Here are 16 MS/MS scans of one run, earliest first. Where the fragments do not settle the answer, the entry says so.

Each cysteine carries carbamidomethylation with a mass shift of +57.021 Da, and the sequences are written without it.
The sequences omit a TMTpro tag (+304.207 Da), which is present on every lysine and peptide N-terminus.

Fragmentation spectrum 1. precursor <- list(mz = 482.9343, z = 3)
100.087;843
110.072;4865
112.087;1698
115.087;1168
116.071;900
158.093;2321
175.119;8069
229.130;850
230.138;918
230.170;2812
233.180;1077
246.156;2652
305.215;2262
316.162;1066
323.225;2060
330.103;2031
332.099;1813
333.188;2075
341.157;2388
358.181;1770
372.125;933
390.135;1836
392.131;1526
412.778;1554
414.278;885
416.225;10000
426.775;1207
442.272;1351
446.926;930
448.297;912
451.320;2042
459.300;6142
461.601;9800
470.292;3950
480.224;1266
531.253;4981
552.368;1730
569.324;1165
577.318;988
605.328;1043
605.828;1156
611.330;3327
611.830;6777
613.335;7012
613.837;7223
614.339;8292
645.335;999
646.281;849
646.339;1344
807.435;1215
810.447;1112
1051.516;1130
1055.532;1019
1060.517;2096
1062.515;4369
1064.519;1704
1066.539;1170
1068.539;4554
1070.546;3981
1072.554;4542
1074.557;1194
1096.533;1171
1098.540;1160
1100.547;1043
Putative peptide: KDDM[Oxidation]SAR
ID confidence: 0.90
Modified residues: oxidation on M4 | Formula: C47[13C]14H105N13[15N]4O20S | Share of listed intensity explained: 30% | Protein's organism: Homo sapiens | Precursor neutral mass: 1445.781 Da
Annotated peaks: 112.087 -> R-NH3 immonium | 158.093 -> y1-NH3 | 175.119 -> y1 | 229.130 -> y2-NH3 | 246.156 -> y2 | 305.215 -> whole tag | 316.162 -> y3-NH3 | 333.188 -> y3 | 416.225 -> y4-CH4SO | 426.775 -> b2^2 | 461.601 -> precursor-CH4SO^3 | 480.224 -> y4 | 531.253 -> y5-CH4SO | 646.281 -> y6-CH4SO

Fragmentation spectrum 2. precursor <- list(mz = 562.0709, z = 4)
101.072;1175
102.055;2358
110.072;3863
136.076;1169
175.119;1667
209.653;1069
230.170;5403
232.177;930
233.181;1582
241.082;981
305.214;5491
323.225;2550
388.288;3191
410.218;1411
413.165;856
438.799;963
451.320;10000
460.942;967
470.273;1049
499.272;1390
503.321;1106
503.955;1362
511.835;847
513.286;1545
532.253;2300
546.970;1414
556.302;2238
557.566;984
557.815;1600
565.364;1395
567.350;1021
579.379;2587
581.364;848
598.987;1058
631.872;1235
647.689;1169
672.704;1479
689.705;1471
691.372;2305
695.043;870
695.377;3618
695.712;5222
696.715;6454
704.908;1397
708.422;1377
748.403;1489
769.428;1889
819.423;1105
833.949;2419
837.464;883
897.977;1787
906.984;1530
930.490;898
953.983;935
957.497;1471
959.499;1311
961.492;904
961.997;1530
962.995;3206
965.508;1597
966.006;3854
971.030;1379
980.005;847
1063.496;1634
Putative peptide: RKEQEEEEQK
ID confidence: 0.70
Runners-up: anything else (0.30)
Precursor neutral mass: 2244.254 Da
Annotated peaks: 101.072 -> Q immonium | 102.055 -> E immonium | 305.214 -> whole tag | 438.799 -> b2-NH3^2 | 451.320 -> y1 | 470.273 -> b6^3 | 503.321 -> b3-NH3^2 | 511.835 -> b3^2 | 513.286 -> b7^3 | 556.302 -> b8^3 | 557.566 -> precursor-H2O^4 | 557.815 -> precursor-NH3^4 | 567.350 -> b4-NH3^2 | 579.379 -> y2 | 598.987 -> b9^3 | 631.872 -> b5-NH3^2 | 704.908 -> b6^2 | 708.422 -> y3 | 769.428 -> b7^2 | 833.949 -> b8^2 | 837.464 -> y4 | 897.977 -> b9^2

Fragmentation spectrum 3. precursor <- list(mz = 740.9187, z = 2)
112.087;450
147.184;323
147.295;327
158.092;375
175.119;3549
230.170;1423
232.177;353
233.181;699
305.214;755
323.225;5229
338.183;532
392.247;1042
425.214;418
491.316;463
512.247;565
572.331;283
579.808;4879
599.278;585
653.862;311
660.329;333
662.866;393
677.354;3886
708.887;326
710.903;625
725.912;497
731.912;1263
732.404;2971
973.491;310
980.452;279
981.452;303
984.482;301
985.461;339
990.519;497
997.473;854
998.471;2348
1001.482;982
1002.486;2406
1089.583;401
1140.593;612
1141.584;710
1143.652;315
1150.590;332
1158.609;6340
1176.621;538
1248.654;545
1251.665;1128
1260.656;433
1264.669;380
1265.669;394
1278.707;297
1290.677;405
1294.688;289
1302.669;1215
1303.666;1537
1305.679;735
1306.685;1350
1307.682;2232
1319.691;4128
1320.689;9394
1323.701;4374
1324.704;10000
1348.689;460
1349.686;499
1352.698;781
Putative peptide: none found
Precursor neutral mass: 1479.823 Da

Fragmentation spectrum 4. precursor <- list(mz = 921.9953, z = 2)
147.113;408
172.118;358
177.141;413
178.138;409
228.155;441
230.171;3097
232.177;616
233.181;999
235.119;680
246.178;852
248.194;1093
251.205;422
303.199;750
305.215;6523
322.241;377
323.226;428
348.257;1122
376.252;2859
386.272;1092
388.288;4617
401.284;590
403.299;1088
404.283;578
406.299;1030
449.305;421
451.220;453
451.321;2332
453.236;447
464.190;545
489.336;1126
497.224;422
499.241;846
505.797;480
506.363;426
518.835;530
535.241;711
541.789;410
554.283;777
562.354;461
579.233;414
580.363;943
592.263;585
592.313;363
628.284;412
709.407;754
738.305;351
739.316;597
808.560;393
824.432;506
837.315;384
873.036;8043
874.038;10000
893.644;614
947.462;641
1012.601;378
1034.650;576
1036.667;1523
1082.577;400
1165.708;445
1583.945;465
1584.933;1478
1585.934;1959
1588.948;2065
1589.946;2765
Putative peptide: no reliable match
Precursor neutral mass: 1841.976 Da

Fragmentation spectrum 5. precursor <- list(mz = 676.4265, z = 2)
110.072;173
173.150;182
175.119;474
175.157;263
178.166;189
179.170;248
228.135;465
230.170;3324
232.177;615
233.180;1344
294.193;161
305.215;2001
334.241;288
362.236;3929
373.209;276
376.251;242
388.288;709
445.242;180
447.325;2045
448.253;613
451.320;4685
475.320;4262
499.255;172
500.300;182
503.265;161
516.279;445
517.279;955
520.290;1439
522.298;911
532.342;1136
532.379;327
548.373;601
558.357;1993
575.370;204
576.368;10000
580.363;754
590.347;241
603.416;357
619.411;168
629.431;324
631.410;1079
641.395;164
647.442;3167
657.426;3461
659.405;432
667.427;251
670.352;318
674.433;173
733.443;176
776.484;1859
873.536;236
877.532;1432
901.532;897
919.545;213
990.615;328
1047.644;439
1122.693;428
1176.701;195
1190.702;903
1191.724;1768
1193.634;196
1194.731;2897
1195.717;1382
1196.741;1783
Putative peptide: GITVPEK
ID confidence: 0.55
Runners-up: anything else (0.45)
Precursor neutral mass: 1350.838 Da
Annotated peaks: 305.215 -> whole tag | 334.241 -> a1 | 362.236 -> b1 | 447.325 -> a2 | 451.320 -> y1 | 475.320 -> b2 | 548.373 -> a3 | 558.357 -> b3-H2O | 576.368 -> b3 | 580.363 -> y2 | 657.426 -> b4-H2O | 659.405 -> y3-H2O | 667.427 -> precursor-H2O^2 | 776.484 -> y4 | 873.536 -> a6 | 877.532 -> y5 | 901.532 -> b6 | 990.615 -> y6

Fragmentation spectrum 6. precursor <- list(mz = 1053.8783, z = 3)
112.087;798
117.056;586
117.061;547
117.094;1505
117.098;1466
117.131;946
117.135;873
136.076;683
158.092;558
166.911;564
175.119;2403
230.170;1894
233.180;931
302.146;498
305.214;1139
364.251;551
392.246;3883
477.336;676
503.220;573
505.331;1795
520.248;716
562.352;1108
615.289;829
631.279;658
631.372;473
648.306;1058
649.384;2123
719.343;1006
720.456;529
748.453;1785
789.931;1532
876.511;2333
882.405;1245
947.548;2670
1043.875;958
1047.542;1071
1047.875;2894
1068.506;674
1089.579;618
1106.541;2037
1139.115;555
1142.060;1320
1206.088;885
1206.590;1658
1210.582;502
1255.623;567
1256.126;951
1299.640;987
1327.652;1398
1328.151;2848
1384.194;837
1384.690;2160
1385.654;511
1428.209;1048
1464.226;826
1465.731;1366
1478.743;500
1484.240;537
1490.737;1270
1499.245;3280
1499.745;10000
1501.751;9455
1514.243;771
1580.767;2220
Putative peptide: none found
Precursor neutral mass: 3158.613 Da

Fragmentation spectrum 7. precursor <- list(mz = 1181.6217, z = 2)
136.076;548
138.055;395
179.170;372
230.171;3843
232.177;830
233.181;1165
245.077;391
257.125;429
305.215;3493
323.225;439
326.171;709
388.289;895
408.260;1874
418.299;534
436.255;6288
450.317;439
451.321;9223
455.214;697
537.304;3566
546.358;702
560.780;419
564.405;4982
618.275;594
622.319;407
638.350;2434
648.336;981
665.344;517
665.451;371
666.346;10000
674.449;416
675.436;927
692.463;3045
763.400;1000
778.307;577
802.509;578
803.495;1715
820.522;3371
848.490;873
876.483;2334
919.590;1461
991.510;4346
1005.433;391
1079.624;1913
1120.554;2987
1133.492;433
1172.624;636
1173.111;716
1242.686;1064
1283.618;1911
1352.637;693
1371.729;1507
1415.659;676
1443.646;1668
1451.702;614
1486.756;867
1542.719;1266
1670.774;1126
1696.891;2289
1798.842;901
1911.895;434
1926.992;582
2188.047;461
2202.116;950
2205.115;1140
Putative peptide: no peptide assigned
Precursor neutral mass: 2361.229 Da

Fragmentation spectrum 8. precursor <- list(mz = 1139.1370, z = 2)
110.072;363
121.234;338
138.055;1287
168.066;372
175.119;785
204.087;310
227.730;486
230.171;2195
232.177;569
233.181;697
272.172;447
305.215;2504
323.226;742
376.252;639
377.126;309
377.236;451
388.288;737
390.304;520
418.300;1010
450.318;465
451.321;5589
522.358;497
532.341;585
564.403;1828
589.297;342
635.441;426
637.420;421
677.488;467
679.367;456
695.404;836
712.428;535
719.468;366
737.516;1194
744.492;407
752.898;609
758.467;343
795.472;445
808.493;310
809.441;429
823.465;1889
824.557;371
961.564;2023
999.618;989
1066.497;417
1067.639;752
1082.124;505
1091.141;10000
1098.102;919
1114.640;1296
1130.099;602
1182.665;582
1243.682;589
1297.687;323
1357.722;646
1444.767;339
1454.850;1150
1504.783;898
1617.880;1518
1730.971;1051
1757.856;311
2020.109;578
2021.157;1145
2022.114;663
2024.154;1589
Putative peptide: unassigned
Precursor neutral mass: 2276.259 Da

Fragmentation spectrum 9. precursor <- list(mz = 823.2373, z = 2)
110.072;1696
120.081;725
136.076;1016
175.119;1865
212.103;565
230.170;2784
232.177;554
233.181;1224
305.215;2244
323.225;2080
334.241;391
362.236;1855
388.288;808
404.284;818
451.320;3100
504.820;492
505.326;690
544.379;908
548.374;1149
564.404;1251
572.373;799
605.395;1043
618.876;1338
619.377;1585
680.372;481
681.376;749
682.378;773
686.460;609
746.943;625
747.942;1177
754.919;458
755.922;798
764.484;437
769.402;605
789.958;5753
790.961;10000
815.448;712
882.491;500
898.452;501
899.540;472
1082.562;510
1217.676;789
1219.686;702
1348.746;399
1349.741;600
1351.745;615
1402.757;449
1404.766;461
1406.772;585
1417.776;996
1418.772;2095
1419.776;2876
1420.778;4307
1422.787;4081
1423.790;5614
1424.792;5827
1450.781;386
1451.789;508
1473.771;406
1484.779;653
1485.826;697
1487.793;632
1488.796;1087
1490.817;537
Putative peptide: no reliable match
Precursor neutral mass: 1644.460 Da

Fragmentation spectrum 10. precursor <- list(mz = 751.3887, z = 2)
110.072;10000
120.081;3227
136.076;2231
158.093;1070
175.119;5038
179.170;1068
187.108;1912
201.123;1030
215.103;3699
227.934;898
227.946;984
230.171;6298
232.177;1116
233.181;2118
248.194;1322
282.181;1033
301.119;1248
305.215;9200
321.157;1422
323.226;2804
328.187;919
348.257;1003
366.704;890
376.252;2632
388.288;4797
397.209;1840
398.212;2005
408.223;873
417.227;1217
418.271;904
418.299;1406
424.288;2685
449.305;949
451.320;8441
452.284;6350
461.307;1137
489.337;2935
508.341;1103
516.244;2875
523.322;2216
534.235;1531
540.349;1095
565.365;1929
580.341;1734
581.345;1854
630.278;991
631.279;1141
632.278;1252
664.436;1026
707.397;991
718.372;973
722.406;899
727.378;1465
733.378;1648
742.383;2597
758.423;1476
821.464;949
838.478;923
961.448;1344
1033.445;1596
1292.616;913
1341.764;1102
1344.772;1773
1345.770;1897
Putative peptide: unidentified
Precursor neutral mass: 1500.763 Da

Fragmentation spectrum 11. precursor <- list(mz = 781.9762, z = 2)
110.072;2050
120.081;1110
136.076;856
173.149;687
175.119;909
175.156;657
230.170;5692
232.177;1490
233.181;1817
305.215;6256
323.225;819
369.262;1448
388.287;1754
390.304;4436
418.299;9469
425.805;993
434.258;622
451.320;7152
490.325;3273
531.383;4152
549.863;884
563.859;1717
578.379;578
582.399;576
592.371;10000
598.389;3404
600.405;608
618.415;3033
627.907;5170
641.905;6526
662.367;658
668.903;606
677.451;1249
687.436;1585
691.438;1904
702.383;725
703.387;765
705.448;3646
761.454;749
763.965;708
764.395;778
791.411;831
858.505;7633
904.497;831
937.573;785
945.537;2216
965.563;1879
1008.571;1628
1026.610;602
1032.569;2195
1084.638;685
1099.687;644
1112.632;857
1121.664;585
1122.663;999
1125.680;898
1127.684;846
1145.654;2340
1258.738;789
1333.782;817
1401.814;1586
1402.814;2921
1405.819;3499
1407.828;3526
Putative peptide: ILSAEFFK
ID confidence: 0.20
Runners-up: ILASEFFK (0.05); anything else (0.75)
Precursor neutral mass: 1561.938 Da
Annotated peaks (first sequence): 120.081 -> F immonium | 305.215 -> whole tag | 390.304 -> a1 | 418.299 -> b1 | 451.320 -> y1 | 531.383 -> b2 | 598.389 -> y2 | 600.405 -> b3-H2O | 618.415 -> b3 | 937.573 -> a6 | 945.537 -> y5 | 965.563 -> b6 | 1032.569 -> y6 | 1084.638 -> a7 | 1112.632 -> b7 | 1145.654 -> y7

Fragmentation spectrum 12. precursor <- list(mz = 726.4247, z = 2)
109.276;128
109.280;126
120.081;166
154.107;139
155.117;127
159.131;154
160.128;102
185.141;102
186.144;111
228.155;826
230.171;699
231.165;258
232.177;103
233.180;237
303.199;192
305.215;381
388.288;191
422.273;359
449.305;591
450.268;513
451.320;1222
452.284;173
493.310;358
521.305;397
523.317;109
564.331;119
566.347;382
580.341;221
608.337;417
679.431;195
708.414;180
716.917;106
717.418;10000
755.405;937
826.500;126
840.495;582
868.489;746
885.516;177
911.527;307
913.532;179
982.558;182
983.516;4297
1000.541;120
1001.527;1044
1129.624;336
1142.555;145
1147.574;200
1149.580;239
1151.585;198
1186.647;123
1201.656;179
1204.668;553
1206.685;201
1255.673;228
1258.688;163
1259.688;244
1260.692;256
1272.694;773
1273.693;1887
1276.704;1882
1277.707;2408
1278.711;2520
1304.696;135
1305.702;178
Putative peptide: no peptide assigned
Precursor neutral mass: 1450.835 Da

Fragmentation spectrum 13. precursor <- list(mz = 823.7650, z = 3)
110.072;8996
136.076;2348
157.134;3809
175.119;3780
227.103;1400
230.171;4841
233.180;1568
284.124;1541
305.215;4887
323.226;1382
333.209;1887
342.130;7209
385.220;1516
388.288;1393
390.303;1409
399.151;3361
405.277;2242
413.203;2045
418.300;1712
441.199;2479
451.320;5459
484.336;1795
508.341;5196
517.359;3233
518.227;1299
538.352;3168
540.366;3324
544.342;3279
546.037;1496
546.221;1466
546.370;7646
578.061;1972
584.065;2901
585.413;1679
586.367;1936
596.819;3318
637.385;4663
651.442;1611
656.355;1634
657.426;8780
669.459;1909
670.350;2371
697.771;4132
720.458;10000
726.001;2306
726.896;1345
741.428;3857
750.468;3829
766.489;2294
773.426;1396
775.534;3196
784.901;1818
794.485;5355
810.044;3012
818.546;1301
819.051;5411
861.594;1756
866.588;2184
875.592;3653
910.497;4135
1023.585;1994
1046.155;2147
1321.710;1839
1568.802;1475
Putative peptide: none found
Precursor neutral mass: 2468.273 Da

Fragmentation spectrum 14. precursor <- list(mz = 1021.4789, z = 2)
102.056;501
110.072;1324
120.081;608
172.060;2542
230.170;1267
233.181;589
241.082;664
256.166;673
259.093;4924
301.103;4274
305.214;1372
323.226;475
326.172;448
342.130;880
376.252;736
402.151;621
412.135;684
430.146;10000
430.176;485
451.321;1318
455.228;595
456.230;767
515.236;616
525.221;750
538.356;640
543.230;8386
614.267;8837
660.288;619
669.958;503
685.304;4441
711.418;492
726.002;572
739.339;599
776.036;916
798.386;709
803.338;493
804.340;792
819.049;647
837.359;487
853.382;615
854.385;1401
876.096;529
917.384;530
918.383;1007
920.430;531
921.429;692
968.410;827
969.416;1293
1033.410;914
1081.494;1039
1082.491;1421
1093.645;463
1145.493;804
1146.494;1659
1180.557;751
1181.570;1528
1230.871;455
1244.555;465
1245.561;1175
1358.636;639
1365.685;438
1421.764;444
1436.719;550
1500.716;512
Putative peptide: unassigned
Precursor neutral mass: 2040.943 Da

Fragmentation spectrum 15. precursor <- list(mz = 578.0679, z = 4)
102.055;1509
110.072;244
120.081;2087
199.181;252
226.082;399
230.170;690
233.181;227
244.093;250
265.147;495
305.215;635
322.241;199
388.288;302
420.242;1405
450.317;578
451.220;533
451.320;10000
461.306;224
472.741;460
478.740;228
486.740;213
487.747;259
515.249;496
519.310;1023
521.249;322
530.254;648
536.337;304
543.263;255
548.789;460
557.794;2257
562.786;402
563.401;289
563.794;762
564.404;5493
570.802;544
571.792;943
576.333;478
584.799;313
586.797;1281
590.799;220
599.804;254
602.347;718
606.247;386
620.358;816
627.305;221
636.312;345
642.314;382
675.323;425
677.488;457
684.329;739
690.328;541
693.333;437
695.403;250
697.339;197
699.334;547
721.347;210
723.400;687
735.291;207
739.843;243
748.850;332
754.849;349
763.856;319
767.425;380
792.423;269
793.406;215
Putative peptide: not identified
Precursor neutral mass: 2308.242 Da

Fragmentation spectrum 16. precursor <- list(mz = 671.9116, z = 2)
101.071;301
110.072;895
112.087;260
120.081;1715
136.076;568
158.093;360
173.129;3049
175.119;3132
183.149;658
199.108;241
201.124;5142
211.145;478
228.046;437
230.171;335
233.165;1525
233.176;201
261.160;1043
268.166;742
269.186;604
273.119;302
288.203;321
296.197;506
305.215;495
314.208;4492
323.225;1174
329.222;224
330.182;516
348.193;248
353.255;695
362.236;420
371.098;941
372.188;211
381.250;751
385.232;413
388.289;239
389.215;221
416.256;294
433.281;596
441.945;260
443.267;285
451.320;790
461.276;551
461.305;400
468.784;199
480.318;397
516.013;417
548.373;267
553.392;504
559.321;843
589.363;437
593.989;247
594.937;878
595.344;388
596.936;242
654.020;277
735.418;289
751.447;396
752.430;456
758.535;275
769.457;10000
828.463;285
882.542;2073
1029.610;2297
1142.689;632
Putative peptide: none found
Precursor neutral mass: 1341.809 Da

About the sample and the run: The sample: organism: Homo sapiens; influenza A virus; strain: A549; material: cells; fraction: F14. Digestion was done with trypsin. Precursors were fragmented using HCD.